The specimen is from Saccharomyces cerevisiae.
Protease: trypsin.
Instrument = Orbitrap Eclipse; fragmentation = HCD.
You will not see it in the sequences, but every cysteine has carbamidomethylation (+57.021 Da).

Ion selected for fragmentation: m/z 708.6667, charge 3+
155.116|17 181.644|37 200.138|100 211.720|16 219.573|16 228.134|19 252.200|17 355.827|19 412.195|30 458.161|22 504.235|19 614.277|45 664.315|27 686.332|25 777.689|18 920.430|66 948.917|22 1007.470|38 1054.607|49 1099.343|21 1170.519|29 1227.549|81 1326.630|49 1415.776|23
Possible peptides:
1. NINNNDIVGYSPHNFYSR	0.90
Modifications: none; Calculated mass: 2122.9821 Da; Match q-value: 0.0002; Taxon: Saccharomyces cerevisiae; Neutral mass: 2122.978 Da; Cleavage: one end was not made by the enzyme; Order taken from the database: N1-I2, N3-I7, N14-R18
Peaks accounted for:
y5+	686.332
y6++	412.195
y7+	920.430
y8+	1007.470
y8++	504.235
y9+	1170.519
y10+	1227.549
y10++	614.277
y11+	1326.630
y16++	948.917
b2+	228.134
a2+	200.138
internal-NNND	458.161